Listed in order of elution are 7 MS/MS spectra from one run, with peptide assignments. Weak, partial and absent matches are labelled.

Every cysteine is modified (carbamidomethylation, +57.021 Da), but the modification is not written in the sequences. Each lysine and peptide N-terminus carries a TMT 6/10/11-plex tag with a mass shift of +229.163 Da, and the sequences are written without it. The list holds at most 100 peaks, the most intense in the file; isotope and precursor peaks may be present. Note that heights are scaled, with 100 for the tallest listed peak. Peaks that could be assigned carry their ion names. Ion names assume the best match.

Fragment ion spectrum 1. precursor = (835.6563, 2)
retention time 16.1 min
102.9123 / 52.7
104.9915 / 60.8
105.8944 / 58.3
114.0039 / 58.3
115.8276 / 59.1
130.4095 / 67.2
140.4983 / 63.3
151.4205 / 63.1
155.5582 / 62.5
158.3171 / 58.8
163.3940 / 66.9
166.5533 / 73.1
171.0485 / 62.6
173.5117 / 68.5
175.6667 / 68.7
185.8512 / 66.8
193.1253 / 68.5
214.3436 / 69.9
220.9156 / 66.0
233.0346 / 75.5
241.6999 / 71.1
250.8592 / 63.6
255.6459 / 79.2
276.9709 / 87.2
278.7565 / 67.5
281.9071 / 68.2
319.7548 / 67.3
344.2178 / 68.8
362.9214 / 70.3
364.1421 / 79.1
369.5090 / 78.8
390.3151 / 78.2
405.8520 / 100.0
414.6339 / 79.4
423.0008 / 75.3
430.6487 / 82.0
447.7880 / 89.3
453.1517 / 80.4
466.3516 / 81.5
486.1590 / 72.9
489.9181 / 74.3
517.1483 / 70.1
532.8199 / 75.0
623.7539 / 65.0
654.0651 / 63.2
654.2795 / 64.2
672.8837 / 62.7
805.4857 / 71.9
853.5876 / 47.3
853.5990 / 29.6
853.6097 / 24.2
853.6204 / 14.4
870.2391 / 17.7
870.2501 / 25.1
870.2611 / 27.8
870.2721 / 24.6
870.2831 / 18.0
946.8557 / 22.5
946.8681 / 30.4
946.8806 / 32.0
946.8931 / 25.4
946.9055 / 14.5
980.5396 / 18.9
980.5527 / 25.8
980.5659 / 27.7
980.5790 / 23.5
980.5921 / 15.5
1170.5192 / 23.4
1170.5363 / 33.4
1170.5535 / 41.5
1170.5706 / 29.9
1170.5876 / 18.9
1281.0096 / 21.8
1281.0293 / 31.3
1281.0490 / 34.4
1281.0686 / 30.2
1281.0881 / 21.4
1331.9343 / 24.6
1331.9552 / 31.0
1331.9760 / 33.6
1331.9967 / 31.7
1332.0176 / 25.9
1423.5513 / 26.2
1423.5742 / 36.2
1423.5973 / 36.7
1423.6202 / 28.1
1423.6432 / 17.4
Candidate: unidentified

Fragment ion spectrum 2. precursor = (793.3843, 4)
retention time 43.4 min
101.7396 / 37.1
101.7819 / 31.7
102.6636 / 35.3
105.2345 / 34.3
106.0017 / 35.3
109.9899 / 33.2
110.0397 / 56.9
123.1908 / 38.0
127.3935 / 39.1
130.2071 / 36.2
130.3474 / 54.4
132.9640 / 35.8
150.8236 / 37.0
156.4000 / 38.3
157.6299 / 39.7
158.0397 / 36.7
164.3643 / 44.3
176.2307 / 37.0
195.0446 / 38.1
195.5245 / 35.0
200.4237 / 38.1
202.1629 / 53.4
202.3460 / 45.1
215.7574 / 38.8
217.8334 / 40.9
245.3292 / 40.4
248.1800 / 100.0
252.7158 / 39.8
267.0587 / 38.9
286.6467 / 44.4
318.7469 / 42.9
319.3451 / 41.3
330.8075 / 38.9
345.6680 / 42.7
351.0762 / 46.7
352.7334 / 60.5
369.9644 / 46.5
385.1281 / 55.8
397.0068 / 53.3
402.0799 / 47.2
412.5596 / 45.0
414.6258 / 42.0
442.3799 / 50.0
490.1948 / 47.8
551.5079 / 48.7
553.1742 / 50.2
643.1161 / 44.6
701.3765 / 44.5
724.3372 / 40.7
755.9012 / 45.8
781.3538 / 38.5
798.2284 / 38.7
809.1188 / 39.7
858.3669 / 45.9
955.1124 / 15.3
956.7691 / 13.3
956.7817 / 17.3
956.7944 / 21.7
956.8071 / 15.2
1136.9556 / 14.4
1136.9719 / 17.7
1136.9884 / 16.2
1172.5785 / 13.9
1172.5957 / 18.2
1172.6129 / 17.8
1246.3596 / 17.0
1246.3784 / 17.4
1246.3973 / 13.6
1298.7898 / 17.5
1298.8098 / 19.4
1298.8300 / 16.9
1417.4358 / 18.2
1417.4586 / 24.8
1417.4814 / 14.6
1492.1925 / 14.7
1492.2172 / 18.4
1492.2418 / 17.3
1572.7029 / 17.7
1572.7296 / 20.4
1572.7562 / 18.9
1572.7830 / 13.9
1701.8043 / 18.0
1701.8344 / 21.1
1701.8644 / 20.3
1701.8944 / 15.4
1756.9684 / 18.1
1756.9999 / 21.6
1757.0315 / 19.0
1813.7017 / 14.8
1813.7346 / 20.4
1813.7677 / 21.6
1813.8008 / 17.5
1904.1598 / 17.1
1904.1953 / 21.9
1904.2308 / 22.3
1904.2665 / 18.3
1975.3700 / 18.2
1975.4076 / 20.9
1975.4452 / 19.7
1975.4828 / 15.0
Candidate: not identified

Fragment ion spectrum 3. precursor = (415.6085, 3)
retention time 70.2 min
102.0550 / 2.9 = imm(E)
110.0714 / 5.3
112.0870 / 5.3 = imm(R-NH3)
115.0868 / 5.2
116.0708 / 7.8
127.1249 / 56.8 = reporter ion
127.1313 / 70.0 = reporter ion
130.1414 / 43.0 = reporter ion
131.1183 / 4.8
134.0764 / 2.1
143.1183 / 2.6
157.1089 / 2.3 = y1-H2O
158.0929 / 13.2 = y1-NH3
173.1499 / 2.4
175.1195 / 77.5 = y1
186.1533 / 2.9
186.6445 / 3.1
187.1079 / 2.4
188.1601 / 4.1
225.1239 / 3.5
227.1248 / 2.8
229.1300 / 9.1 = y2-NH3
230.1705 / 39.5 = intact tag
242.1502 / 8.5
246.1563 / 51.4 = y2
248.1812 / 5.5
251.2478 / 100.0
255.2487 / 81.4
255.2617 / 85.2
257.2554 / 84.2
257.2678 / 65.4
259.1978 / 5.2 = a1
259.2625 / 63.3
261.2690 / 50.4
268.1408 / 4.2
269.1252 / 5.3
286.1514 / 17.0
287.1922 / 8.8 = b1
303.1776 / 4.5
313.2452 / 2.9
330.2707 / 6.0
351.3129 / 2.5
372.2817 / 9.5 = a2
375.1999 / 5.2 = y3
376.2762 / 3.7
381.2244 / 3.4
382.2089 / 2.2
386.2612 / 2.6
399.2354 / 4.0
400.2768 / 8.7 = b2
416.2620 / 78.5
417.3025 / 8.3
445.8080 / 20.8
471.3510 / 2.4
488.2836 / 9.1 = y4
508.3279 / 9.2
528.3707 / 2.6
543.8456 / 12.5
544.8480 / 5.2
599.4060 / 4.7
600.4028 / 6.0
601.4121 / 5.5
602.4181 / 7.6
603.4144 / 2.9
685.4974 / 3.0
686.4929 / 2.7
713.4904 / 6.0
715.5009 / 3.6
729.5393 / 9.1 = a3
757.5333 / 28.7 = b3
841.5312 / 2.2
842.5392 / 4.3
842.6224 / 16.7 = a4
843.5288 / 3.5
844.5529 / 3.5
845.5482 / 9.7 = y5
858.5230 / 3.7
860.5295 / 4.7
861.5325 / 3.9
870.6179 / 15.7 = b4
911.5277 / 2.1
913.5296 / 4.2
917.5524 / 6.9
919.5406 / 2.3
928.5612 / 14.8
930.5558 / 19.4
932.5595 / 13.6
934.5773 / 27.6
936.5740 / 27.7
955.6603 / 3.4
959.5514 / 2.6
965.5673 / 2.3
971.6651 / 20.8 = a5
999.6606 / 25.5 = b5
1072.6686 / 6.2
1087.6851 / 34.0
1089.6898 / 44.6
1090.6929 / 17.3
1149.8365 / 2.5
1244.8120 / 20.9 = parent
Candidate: GIKLEAR [fairly confident]

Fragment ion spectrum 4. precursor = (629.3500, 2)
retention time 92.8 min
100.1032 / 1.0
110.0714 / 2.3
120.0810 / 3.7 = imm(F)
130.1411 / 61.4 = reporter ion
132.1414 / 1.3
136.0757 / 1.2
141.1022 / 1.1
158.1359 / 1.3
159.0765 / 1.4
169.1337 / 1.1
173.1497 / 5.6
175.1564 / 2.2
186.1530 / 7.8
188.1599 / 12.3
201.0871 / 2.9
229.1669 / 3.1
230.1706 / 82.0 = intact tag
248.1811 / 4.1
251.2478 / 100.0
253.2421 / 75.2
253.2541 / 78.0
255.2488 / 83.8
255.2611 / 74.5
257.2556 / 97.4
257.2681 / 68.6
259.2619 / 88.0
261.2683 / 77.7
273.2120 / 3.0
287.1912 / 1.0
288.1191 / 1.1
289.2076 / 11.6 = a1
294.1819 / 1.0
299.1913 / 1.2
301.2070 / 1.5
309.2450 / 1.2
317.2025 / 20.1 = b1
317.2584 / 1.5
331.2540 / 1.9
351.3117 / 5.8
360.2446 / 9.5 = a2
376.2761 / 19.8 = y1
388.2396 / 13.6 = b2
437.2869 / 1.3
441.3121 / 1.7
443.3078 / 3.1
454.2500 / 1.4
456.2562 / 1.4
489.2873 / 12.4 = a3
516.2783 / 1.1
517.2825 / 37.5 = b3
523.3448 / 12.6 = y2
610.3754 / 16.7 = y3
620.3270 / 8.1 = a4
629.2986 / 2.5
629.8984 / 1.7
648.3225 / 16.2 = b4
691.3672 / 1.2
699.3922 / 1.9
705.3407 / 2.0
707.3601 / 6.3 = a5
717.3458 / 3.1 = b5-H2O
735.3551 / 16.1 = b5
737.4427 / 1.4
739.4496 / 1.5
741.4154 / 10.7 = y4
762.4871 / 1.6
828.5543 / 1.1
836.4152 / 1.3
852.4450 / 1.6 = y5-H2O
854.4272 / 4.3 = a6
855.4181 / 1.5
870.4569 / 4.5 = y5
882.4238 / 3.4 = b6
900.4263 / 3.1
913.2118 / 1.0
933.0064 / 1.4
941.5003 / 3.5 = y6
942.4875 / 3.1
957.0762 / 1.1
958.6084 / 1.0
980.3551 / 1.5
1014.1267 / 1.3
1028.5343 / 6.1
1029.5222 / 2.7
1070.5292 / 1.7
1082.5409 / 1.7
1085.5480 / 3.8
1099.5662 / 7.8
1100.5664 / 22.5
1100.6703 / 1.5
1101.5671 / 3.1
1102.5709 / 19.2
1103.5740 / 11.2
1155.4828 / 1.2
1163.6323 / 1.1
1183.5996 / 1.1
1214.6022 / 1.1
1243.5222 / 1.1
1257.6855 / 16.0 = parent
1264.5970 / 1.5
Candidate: SAEMSFK [fairly confident]

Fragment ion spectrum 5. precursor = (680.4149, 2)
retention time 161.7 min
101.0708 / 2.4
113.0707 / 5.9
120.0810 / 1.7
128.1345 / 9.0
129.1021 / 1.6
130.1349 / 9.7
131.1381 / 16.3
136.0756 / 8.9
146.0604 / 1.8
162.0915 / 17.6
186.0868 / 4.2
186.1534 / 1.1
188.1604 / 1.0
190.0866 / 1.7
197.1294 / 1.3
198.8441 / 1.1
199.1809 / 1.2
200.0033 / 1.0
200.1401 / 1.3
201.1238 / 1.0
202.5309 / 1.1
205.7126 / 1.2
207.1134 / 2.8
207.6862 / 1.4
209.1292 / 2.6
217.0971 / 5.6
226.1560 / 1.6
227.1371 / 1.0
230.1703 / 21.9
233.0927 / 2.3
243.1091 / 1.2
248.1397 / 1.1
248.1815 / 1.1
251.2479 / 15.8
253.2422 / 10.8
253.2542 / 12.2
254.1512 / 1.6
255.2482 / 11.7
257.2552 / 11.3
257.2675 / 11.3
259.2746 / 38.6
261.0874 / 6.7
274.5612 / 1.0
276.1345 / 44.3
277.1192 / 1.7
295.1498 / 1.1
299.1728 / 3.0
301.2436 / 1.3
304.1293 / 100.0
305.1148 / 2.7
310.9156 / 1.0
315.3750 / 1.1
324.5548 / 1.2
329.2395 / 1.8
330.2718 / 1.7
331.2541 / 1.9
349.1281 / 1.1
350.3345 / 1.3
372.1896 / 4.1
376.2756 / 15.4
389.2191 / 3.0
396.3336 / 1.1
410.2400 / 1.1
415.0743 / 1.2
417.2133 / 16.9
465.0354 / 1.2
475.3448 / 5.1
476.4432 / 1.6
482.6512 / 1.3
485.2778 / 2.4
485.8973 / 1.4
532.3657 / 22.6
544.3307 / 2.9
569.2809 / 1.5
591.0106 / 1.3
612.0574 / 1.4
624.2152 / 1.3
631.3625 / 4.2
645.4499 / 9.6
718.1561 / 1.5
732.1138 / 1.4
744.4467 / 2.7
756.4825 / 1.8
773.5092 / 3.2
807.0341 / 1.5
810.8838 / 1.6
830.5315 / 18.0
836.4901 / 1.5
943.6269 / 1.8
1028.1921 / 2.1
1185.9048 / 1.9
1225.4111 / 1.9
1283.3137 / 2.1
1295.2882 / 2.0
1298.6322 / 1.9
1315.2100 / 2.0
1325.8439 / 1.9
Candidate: unassigned

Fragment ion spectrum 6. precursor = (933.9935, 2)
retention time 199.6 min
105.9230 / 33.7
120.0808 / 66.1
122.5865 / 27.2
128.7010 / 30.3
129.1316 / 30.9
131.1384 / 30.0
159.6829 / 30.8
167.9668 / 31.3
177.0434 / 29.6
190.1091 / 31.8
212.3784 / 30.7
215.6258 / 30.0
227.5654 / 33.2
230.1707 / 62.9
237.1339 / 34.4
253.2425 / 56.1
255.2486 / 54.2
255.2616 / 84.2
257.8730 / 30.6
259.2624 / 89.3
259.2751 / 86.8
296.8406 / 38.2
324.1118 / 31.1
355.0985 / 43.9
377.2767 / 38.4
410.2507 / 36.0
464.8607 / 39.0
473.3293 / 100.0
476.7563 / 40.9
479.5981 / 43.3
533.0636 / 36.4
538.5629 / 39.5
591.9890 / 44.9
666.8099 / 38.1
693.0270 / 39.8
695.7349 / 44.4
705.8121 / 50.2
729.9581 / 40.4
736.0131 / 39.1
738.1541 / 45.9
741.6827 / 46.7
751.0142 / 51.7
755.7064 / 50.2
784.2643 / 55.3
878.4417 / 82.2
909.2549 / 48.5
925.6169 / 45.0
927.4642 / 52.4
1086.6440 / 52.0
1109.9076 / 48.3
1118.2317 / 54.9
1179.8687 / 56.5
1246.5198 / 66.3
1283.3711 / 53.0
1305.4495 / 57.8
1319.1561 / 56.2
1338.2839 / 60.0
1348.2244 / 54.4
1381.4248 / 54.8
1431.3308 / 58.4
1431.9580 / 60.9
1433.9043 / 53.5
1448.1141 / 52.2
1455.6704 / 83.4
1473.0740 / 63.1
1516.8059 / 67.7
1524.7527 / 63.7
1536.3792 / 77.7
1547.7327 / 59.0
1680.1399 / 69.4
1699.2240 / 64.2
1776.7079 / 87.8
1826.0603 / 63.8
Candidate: none found

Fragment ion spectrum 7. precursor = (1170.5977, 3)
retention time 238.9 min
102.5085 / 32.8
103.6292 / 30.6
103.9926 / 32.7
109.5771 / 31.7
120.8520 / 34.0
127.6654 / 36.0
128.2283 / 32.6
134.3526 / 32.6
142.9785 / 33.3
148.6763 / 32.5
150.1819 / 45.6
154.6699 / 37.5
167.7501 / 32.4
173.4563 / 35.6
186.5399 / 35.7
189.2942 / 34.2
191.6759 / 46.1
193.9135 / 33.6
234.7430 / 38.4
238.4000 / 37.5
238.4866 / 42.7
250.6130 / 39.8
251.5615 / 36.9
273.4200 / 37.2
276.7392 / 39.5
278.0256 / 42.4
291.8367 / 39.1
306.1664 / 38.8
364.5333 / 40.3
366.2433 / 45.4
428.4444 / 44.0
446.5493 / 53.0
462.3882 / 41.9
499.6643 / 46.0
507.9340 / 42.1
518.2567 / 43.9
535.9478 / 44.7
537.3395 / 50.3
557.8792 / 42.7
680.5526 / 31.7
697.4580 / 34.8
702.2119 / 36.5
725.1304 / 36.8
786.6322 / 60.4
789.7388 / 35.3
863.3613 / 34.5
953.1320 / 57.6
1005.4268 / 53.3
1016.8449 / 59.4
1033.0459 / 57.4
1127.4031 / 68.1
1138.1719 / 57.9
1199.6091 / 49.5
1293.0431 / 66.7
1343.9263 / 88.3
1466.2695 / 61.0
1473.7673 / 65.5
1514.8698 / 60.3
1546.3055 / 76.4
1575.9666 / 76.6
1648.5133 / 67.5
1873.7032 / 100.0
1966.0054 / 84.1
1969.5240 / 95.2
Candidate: no peptide assigned

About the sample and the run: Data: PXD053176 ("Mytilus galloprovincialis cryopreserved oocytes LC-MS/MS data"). Material from Mytilus galloprovincialis was analysed. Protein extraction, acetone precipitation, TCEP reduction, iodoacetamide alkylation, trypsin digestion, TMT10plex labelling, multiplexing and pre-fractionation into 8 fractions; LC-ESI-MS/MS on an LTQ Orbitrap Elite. Experimental condition: material: oocytes; multiplexed conditions: seawater control, DMSO 1.5 M, ethylene glycol 1.5 M, each cryoprotectant with flash freezing or monitored slow freezing; fraction: 6. Proteins were cut into peptides with trypsin. Analysis was carried out on LTQ Orbitrap Elite.